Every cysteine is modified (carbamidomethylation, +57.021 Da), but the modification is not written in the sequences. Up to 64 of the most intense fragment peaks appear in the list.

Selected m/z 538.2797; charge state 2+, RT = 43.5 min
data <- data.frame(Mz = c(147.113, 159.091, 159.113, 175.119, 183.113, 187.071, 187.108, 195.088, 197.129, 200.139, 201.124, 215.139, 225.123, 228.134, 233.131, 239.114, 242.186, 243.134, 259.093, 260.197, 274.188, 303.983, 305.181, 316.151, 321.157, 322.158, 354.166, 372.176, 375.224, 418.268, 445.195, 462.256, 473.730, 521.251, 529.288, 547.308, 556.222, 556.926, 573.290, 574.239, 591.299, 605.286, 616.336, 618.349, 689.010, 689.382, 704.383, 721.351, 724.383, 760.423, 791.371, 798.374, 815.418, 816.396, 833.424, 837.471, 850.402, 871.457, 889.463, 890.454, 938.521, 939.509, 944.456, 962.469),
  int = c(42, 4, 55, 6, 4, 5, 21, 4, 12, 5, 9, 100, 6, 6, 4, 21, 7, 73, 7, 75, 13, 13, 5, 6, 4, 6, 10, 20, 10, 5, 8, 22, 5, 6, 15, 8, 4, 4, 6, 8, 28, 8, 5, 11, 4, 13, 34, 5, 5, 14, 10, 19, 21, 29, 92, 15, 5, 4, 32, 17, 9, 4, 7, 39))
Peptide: LEELESDIK, near certain
Monoisotopic mass: 1074.5445 Da | Intensity explained: 60% | Bond coverage: 8 of 8 | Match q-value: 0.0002 | Protein's organism: Bos taurus | Precursor neutral mass: 1074.545 Da | Stretches of unproven order: none
Labelled peaks: [(147.113, "y1"), (260.197, "y2"), (375.224, "y3"), (462.256, "y4"), (591.299, "y5"), (704.383, "y6"), (833.424, "y7"), (962.469, "y8"), (243.134, "b2"), (372.176, "b3"), (242.186, "y2-18"), (573.290, "y5-18"), (815.418, "y7-18"), (816.396, "y7-17"), (944.456, "y8-18"), (225.123, "b2-18"), (354.166, "b3-18"), (215.139, "a2"), (259.093, "int EE"), (316.151, "int SDI"), (445.195, "int LESD")]

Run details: The sample analysed here came from Bos taurus. Sample conditions: material: testes parenchyma. Peptides were produced with trypsin as the protease. Mass spectrometer: Q Exactive. Fragmentation method: HCD.